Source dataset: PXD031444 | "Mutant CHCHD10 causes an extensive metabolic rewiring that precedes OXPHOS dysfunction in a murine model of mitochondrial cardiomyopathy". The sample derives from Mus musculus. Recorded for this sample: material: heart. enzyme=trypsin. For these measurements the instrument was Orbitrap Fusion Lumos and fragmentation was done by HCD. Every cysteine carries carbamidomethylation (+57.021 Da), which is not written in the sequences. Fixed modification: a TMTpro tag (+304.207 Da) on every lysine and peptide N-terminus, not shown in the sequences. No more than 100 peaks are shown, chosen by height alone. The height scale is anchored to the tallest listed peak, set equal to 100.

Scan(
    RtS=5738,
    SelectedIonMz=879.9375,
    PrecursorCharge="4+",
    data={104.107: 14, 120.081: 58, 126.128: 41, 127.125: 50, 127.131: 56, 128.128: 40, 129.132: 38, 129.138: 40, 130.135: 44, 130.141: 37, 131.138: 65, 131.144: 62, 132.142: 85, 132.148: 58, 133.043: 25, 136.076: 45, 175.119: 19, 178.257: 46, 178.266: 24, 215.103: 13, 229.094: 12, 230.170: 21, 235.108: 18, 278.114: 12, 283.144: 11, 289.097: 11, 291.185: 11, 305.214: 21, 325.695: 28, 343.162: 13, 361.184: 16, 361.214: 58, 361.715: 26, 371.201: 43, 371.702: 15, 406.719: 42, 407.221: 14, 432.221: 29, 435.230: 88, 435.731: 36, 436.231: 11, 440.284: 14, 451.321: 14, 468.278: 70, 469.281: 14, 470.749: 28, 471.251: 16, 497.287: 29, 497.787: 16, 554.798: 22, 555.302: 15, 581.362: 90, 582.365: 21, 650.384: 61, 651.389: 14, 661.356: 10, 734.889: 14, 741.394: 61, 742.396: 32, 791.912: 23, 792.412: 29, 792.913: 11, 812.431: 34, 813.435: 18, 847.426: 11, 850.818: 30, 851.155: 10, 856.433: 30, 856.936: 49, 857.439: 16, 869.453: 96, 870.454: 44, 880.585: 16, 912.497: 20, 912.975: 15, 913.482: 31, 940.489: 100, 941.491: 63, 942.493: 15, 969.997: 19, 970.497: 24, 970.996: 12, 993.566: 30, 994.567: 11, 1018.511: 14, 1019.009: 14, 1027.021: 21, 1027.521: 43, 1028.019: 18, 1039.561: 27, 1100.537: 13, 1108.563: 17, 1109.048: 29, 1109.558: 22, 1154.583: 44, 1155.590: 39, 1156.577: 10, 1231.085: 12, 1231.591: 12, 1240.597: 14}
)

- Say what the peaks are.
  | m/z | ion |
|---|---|
| 175.12 | y1 |
| 361.18 | y3 |
| 432.22 | y4 |
| 993.57 | y6 |
| 497.29 | y6++ |
| 554.80 | y7++ |
| 661.36 | y9++ |
| 734.89 | y10++ |
| 791.91 | y11++ |
| 856.43 | y12++ |
| 912.98 | y13++ |
| 970.00 | y14++ |
| 1027.02 | y15++ |
| 468.28 | b1 |
| 581.36 | b2 |
| 741.39 | b3 |
| 812.43 | b4 |
| 869.45 | b5 |
| 940.49 | b6 |
| 1039.56 | b7 |
| 1154.58 | b8 |
| 847.43 | y12-H2O++ |
| 1018.51 | y15-NH3++ |
| 1231.09 | y18-NH3++ |
| 440.28 | a1 |
| 912.50 | a6 |
| 215.10 | VD internal |
| 229.09 | NN internal |
| 278.11 | YN internal |
| 289.10 | CAG internal |
| 343.16 | GAVD internal |
| 120.08 | imm F |
| 133.04 | imm C(cam) |
| 136.08 | imm Y |
| 305.21 | tag ion |
| 126.13 | reporter |
| 127.13 | reporter |
| 127.13 | reporter |
| 128.13 | reporter |
| 129.13 | reporter |
| 129.14 | reporter |
| 130.14 | reporter |
| 130.14 | reporter |
| 131.14 | reporter |
| 131.14 | reporter |
| 132.14 | reporter |
| 132.15 | reporter |
| 469.28 | b1 M+1 |
| 497.79 | y6++ M+1 |
| 555.30 | y7++ M+1 |
| 582.37 | b2 M+1 |
| 742.40 | b3 M+1 |
| 792.41 | y11++ M+1 |
| 792.91 | y11++ M+2 |
| 813.44 | b4 M+1 |
| 856.94 | y12++ M+1 |
| 857.44 | y12++ M+2 |
| 870.45 | b5 M+1 |
| 913.48 | y13++ M+1 |
| 941.49 | b6 M+1 |
| 942.49 | b6 M+2 |
| 970.50 | y14++ M+1 |
| 971.00 | y14++ M+2 |
| 994.57 | y6 M+1 |
| 1019.01 | y15-NH3++ M+1 |
| 1027.52 | y15++ M+1 |
| 1028.02 | y15++ M+2 |
| 1155.59 | b8 M+1 |
| 1231.59 | y18-NH3++ M+1 |

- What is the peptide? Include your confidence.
  YLCAGAVDFYNNLENFNVDKEAGER (confidence 99%)

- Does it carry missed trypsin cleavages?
  It contains 1, located after K20.